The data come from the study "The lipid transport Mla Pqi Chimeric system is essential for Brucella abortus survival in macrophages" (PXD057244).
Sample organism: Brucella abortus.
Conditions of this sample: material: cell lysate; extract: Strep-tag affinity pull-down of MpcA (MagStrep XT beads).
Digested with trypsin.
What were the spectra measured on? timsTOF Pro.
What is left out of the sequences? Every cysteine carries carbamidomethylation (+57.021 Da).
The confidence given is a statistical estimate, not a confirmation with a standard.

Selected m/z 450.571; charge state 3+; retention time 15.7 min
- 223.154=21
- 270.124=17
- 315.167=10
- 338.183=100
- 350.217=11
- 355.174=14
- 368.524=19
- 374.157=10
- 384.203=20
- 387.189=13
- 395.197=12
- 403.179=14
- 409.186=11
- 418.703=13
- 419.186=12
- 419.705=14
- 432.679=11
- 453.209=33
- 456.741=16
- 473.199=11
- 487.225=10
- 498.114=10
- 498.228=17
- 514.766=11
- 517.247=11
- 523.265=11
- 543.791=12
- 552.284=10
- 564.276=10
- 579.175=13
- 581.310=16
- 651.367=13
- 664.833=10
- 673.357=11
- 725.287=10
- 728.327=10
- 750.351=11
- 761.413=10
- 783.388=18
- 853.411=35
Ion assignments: 338.18 y2, 453.21 y3, 581.31 y4, 853.41 y7, 552.28 y9(2+), 368.52 y9(3+), 384.20 b3, 564.28 y4-NH3, 418.70 y7-NH3(2+), 350.22 internal VHL
Candidates, best first:
  FVHLASNKDYR	0.99
Modifications: none; Chemical formula: C61H92N18O17; Calculated monoisotopic mass: 1348.6888 Da; Bond coverage: 6 of 10; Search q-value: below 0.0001; Protein: Alkyl hydroperoxide reductase AhpD (ahpD, Q578J2); Protein positions: 87-97; Neutral mass: 1348.691 Da; Residues the ladder does not order: F1-V2, A5-N7, Y10-R11